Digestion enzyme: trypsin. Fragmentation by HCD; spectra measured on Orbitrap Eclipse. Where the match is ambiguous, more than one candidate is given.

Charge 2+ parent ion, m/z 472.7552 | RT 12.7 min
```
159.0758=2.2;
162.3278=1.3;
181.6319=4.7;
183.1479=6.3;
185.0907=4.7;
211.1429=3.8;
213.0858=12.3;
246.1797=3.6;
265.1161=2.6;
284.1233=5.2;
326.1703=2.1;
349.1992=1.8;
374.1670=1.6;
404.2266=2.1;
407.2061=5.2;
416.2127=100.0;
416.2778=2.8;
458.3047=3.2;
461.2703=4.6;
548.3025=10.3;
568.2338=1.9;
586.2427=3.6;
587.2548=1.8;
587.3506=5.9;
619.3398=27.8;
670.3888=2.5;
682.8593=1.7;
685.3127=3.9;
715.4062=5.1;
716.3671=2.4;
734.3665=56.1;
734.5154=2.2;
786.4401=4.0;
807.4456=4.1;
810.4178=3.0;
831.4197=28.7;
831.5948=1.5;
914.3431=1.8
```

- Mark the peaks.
  * 246.1797 = y2+
* 461.2703 = y4+
* 548.3025 = y5+
* 619.3398 = y6+
* 734.3665 = y7+
* 831.4197 = y8+
* 416.2127 = y8++
* 211.1429 = b2+
* 326.1703 = b3+
* 407.2061 = y8-H2O++
* 183.1479 = a2+
* 159.0758 = internal-AS
* 185.0907 = internal-PD-CO
* 213.0858 = internal-PD
* 284.1233 = internal-PDA
* 374.1670 = internal-ASSQ
* 586.2427 = internal-PDASSQ

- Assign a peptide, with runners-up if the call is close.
  LPDASSQVK [very high, 99%]

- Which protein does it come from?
  Non-selective voltage-gated ion channel 1 (POR1, P04840), residues 226 to 234.

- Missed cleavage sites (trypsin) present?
  There are none.

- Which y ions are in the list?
  y2, y4, y5, y6, y7 and y8.

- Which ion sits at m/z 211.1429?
  The ion at m/z 211.1429 is b2+, corresponding to the first 2 residues (LP), charge 1+.